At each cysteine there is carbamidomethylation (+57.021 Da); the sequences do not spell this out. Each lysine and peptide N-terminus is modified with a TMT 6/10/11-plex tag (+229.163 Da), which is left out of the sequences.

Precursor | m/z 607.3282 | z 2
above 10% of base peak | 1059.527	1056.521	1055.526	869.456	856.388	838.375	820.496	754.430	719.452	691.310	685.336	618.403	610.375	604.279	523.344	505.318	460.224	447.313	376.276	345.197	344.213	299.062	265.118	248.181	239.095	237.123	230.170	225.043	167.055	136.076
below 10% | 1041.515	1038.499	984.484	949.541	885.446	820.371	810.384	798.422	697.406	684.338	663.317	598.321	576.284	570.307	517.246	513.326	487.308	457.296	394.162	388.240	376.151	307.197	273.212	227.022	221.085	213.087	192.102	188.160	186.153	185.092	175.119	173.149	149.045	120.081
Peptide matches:
  DDGSSFK (99%)
Modified residues: only the fixed ones
Molecular formula: C47[13C]8H86N10[15N]2O18
Error: +2.2 ppm
Intensity explained: 34%
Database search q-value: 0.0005
Protein's organism: Homo sapiens
Observed mass: 1212.642 Da
Order not shown by the fragments: none
Matched peaks:
120.081 Imm-F
230.170 tag ion
345.197 b(1)
376.276 y(1)
460.224 b(2)
517.246 b(3)
523.344 y(2)
576.284 a(4)
598.321 prec-H2O^2+
604.279 b(4)
610.375 y(3)
663.317 a(5)
691.310 b(5)
697.406 y(4)
754.430 y(5)
810.384 a(6)
820.371 b(6)-H2O
838.375 b(6)
869.456 y(6)

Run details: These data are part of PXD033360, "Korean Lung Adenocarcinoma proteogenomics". Organism: Homo sapiens. Sample details: material: lung tissue; clinical group: never-smoker lung adenocarcinoma without EGFR or ALK alteration; extract: tryptic peptides, high-pH reversed-phase fraction, global proteome; fraction: 2. Digestion enzyme: trypsin. The instrument in this experiment was Q Exactive; ions were fragmented by HCD.